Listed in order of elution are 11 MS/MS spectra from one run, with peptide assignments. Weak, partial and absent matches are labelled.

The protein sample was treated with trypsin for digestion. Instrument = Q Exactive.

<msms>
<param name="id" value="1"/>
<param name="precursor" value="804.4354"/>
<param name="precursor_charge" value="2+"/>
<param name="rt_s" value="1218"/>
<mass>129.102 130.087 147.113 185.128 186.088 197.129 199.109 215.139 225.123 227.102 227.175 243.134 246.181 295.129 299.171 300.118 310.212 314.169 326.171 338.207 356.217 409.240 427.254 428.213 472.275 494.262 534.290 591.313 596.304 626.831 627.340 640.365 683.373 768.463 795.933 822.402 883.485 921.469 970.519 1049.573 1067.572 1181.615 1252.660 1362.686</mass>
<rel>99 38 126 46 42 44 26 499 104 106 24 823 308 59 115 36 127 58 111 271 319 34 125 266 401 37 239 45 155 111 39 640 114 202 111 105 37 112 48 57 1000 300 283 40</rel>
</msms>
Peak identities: none made
Best candidate: no peptide assigned

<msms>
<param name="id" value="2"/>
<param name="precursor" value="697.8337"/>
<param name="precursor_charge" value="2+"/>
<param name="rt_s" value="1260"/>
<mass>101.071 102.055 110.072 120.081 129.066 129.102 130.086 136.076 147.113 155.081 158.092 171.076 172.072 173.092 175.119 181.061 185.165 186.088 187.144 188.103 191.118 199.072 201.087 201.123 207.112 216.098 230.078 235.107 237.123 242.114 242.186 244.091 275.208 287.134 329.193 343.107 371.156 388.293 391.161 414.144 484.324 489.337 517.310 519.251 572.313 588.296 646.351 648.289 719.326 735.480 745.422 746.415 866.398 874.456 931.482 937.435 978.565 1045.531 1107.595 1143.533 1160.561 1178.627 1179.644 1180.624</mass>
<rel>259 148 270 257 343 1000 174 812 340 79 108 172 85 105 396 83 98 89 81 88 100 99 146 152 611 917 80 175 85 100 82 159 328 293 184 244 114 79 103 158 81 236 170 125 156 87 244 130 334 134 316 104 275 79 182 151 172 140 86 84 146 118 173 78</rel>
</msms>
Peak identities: 175.12 is y1, 646.35 is y5, 745.42 is y6, 874.46 is y7, 931.48 is y8, 1045.53 is y9, 1160.56 is y10, 235.11 is b2, 158.09 is y1-17, 1143.53 is y10-17, 207.11 is a2, 101.07 is immonium Q, 102.06 is immonium E, 136.08 is immonium Y
Best candidate: AYDNGEVE(+14.02)LQSR
Posterior probability: 60%

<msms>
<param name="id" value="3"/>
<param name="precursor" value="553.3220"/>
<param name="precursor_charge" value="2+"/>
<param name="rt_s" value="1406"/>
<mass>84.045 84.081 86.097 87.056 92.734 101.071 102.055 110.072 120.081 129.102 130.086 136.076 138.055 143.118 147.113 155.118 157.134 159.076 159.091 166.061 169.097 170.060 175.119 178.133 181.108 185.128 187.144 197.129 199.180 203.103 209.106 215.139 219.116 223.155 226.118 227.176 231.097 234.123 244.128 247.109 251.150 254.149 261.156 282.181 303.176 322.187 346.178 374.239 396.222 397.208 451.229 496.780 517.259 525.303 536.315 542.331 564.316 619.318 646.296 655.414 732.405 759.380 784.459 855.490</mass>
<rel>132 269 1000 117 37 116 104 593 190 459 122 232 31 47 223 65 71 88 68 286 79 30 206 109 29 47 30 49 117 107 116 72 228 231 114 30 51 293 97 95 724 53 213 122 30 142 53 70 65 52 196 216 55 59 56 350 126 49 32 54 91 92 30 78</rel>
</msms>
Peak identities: none made
Best candidate: unidentified

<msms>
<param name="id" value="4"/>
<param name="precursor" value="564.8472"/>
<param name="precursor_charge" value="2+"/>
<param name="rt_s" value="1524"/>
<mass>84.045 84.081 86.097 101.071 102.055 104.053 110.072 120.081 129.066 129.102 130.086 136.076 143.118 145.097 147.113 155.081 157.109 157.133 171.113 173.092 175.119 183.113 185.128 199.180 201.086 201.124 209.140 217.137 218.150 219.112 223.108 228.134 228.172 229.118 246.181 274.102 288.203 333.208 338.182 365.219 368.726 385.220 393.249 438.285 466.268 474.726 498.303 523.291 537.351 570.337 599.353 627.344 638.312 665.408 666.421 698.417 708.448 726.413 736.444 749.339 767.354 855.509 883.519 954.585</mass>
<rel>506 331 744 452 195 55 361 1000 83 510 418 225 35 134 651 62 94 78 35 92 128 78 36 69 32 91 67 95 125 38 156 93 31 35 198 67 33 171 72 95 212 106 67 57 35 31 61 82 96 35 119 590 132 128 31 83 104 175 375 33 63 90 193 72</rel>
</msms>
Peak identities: 147.11 is y1, 246.18 is y2, 393.25 is y3, 438.29 is b4, 537.35 is b5, 665.41 is b6, 333.21 is b6(2+), 736.44 is b7, 368.73 is b7(2+), 883.52 is b8, 129.10 is y1-18, 130.09 is y1-17, 228.17 is y2-18, 708.45 is a7, 157.13 is int. AL-28, 185.13 is int. AL, 219.11 is int. AF, 228.13 is int. VQ, 84.05 is immonium Q-17, 84.08 is immonium K-17, 86.10 is immonium L/I, 101.07 is immonium Q, 120.08 is immonium F
Best candidate: RPALVQAFVK
Posterior probability: 99%
Monoisotopic mass: 1127.6815 Da; Error: -1.5 ppm; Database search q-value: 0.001

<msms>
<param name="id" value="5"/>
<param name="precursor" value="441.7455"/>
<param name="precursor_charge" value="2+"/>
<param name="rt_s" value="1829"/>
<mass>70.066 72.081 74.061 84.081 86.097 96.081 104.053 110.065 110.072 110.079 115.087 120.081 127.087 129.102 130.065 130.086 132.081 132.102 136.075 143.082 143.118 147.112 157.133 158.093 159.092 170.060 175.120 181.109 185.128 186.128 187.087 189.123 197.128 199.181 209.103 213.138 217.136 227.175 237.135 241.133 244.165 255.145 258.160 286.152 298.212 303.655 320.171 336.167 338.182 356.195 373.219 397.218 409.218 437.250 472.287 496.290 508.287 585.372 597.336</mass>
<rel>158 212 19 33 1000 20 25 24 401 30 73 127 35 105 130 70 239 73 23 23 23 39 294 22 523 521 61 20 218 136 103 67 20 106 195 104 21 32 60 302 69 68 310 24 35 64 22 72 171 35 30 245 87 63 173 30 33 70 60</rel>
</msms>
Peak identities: 132.10 is y1, 189.12 is y2, 397.22 is y4, 496.29 is y5, 597.34 is y6, 286.15 is b2, 258.16 is a2, 181.11 is int. HA-28, 209.10 is int. HA, 237.14 is int. VH, 320.17 is int. TVH-18, 338.18 is int. TVH, 409.22 is int. TVHA, 437.25 is int. VTVH, 72.08 is immonium V, 74.06 is immonium T, 86.10 is immonium L/I, 110.07 is immonium H, 159.09 is immonium W
Best candidate: WVTVHAGL
Posterior probability: 70%

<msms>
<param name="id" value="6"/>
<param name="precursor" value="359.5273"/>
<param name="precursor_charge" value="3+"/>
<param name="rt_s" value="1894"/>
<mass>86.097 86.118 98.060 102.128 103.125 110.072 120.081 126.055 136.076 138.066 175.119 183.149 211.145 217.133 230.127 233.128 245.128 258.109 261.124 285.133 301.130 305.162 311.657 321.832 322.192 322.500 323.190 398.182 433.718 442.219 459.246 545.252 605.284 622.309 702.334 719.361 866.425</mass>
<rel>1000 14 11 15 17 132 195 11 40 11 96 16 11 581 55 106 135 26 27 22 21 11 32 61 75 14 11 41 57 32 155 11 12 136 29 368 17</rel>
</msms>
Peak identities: 175.12 is y1, 459.25 is y3, 230.13 is y3(2+), 622.31 is y4, 311.66 is y4(2+), 719.36 is y5, 866.43 is y6, 433.72 is y6(2+), 321.83 is y7(3+), 211.15 is b2, 305.16 is y2-17, 442.22 is y3-17, 605.28 is y4-17, 702.33 is y5-17, 183.15 is a2, 217.13 is int. PF-28, 233.13 is int. PY-28, 245.13 is int. PF, 261.12 is int. PY, 285.13 is int. HF, 301.13 is int. YH, 398.18 is int. PYH, 545.25 is int. FPYH, 86.10 is immonium L/I, 110.07 is immonium H, 120.08 is immonium F, 136.08 is immonium Y
Best candidate: IPFPYHFR
Posterior probability: 99%
Monoisotopic mass: 1075.5603 Da; Error: -0.2 ppm; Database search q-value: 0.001

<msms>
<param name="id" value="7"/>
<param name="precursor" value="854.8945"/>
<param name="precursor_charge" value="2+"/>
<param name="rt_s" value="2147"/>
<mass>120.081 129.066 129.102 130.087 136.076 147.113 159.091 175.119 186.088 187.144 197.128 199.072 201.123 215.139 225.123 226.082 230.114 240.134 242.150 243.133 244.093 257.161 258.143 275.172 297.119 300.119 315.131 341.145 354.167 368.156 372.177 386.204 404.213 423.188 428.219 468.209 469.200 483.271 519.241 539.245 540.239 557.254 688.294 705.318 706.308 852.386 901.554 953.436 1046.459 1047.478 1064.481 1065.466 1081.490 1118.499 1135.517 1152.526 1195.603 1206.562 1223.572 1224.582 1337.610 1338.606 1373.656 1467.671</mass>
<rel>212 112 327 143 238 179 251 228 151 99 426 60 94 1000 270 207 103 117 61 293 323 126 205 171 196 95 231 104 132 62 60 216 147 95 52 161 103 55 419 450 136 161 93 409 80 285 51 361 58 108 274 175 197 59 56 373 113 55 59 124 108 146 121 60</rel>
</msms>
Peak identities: none made
Best candidate: unidentified

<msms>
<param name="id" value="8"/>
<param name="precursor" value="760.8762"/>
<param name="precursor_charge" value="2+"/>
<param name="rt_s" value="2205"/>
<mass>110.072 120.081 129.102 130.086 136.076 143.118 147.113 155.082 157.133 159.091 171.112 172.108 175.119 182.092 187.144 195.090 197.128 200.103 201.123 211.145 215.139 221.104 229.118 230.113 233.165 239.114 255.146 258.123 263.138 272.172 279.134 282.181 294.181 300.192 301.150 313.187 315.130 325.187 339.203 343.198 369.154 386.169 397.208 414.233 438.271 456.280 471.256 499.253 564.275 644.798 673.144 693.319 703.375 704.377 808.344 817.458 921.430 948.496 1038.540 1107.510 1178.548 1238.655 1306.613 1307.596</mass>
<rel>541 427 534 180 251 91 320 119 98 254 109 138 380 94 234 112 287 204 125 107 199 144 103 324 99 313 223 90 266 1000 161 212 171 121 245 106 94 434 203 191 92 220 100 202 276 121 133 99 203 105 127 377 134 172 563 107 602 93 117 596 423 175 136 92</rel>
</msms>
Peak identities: none made
Best candidate: not identified

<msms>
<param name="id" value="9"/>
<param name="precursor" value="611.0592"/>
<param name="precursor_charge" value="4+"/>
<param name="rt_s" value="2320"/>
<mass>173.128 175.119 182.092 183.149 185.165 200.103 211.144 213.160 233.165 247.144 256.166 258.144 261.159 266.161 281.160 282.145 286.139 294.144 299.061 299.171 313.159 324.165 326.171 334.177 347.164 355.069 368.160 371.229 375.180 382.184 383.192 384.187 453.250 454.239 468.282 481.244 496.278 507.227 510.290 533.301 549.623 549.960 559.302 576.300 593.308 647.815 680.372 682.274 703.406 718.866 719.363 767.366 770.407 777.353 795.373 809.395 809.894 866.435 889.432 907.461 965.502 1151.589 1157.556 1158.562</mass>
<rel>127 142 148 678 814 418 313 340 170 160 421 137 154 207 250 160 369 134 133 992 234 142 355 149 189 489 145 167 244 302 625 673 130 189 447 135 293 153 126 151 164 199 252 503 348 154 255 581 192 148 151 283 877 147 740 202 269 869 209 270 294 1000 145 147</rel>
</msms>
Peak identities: 510.29 is y4, 770.41 is y6, 907.46 is y7, 454.24 is y7(2+), 1151.59 is y9, 576.30 is y9(2+), 718.87 is y12(2+), 549.62 is y14(3+), 266.16 is b2, 682.27 is b6, 795.37 is b7, 182.09 is b3-18(2+), 777.35 is b7-18, 767.37 is a7, 286.14 is int. N(+0.98)GI, 326.17 is int. PLD, 382.18 is int. PFH, 383.19 is int. N(+0.98)GIP, 496.28 is int. PLDGI, 549.96 is y14(3+) iso1, 719.36 is y12(2+) iso1
Best candidate: HKDEN(+0.98)GIPLDGIPFHPYYTVK
Posterior probability: 85%
Monoisotopic mass: 2440.2063 Da; Error: +0.6 ppm; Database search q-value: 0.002

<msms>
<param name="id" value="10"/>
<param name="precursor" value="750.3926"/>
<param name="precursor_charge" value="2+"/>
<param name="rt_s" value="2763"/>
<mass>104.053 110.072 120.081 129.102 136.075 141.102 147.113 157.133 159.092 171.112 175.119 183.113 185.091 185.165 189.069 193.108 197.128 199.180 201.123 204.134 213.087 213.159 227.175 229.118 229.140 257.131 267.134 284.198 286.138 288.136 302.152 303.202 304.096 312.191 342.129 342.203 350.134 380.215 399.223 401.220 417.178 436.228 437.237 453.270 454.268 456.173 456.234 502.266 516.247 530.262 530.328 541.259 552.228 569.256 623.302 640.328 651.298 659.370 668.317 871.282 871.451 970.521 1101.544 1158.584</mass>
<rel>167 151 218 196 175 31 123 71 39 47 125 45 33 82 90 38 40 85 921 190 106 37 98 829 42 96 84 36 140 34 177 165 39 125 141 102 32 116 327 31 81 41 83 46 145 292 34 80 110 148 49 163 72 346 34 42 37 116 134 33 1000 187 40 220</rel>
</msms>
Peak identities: 147.11 is y1, 204.13 is y2, 303.20 is y3, 530.33 is y5, 659.37 is y6, 871.45 is y8, 436.23 is y8(2+), 970.52 is y9, 1158.58 is y11, 229.12 is b2, 342.20 is b3, 399.22 is b4, 530.26 is b5, 129.10 is y1-18, 201.12 is a2, 502.27 is a5, 171.11 is int. LG, 185.09 is int. PD-28, 185.17 is int. IV-28, 189.07 is int. GM, 197.13 is int. VP, 199.18 is int. LL-28, 213.09 is int. PD, 213.16 is int. IV, 227.18 is int. LL, 284.20 is int. LLG, 288.14 is int. GMV, 302.15 is int. LGM, 342.13 is int. PDQ(+0.98), 401.22 is int. LGMV, 456.17 is int. PDQ(+0.98)N, 569.26 is int. PDQ(+0.98)NI, 104.05 is immonium M
Best candidate: DLLGMVPDQ(+0.98)NIVGK
Posterior probability: 75%
Close rivals: DLLGMVPDQN(+0.98)IVGK 20%
Same sequence; the site is what is uncertain.

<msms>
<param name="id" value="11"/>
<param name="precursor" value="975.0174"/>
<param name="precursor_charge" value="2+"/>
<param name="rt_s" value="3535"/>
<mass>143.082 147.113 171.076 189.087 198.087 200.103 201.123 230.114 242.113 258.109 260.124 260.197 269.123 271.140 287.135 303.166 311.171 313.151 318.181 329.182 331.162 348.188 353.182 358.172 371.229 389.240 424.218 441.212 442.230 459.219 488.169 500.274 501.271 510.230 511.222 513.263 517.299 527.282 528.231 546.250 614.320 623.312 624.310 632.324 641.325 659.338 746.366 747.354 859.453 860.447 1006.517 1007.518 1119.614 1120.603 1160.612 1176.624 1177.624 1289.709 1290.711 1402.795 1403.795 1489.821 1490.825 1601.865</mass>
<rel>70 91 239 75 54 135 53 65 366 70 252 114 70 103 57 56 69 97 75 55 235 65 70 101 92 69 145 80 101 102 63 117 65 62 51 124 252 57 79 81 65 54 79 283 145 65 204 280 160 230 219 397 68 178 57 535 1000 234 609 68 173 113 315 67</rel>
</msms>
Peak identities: 147.11 is y1, 260.20 is y2, 389.24 is y3, 517.30 is y4, 632.32 is y5, 747.35 is y6, 860.45 is y7, 1007.52 is y8, 1120.60 is y9, 1177.62 is y10, 1290.71 is y11, 1403.80 is y12, 1490.83 is y13, 189.09 is b2, 260.12 is b3, 331.16 is b4, 459.22 is b5, 546.25 is b6, 659.34 is b7, 371.23 is y3-18, 500.27 is y4-17, 614.32 is y5-18, 1601.87 is y14-17, 171.08 is b2-18, 242.11 is b3-18, 313.15 is b4-18, 441.21 is b5-18, 641.33 is b7-18, 303.17 is a4, 143.08 is int. AA, 200.10 is int. AQ, 201.12 is int. SL, 230.11 is int. SAA, 258.11 is int. QE, 269.12 is int. AQS-18, 271.14 is int. AAQ, 287.14 is int. AQS, 311.17 is int. QSL-18, 318.18 is int. GLF, 329.18 is int. QSL, 358.17 is int. SAAQ
Best candidate: TSAAQSLIGLFLN(+0.98)DQELK
Posterior probability: 55%
Close rivals: TSAAQSLIGLFLNDQELK selected as M+1 25%
The 1 Da shift has two readings: isotope or deamidation.